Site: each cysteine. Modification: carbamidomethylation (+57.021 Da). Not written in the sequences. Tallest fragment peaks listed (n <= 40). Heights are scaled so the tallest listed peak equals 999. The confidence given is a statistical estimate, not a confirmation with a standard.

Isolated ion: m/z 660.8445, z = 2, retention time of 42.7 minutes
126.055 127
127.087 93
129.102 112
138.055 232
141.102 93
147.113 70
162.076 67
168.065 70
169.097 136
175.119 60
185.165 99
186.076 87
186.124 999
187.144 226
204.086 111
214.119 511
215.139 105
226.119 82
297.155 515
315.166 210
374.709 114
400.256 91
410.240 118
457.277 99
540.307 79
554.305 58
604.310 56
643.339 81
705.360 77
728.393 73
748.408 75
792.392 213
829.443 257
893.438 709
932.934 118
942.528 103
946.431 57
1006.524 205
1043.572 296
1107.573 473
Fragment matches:
147.11 y1 +K
400.26 y4 +PGV
457.28 y5 +G
604.31 y6 +M(+15.99)
705.36 y7 +T
792.39 y8 +S
893.44 y9 +T
1006.52 y10 +I
1107.57 y11 +T
214.12 b2 +NV
315.17 b3 +T
129.10 y1-H2O
728.39 y8-CH4SO
829.44 y9-CH4SO
942.53 y10-CH4SO
1043.57 y11-CH4SO
297.16 b3-H2O
410.24 b4-H2O
186.12 a2
187.14 internal TI-CO
215.14 internal TI
Proposed sequence: NVTITSTM(+15.99)GPGVK
Reliability: 0.99
Formula: C55H97N15O20S; Monoisotopic mass: 1319.6755 Da; Explained intensity: 75%; Measured neutral mass: 1319.674 Da; Order taken from the database: N1-V2, P10-V12

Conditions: The peptides result from digestion with trypsin. The instrument was Orbitrap Fusion, and the fragmentation method was HCD.